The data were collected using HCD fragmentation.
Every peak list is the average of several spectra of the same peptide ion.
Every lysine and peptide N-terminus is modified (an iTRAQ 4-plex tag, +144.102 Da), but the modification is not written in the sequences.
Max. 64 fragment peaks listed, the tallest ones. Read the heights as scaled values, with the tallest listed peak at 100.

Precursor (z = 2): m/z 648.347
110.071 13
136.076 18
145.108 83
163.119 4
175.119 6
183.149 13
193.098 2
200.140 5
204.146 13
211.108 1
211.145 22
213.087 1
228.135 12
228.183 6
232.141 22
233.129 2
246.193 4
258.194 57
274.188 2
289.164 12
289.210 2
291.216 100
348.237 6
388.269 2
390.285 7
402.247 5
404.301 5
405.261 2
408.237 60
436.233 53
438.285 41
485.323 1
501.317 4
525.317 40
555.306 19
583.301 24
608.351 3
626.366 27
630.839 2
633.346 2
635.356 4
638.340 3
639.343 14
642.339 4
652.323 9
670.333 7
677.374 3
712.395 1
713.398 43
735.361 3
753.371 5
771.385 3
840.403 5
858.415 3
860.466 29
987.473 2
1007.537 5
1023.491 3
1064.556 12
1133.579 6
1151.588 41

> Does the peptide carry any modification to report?
No, none to report.

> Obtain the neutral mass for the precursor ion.
By the relation M = (m/z − 1.00728) × 2, M is 1294.679 Da.

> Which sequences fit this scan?
SGFFSTSFK (confident)

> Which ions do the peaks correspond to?
- 145.108: cleaved tag
- 204.146: a1
- 232.141: b1
- 274.188: y1-NH3
- 289.164: b2
- 291.216: y1
- 408.237: a3
- 436.233: b3
- 438.285: y2
- 525.317: y3
- 555.306: a4
- 583.301: b4
- 608.351: y4-H2O
- 626.366: y4
- 639.343: precursor-H2O^2
- 642.339: a5
- 652.323: b5-H2O
- 670.333: b5
- 713.398: y5
- 753.371: b6-H2O
- 771.385: b6
- 840.403: b7-H2O
- 858.415: b7
- 860.466: y6
- 987.473: b8-H2O
- 1007.537: y7
- 1064.556: y8

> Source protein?
Hexose transporter 1 (HT1, Q7KWJ5), residues 20 to 28.

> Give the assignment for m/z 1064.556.
m/z 1064.556 represents y8, namely the last 8 residues (GFFSTSFK), charge 1+.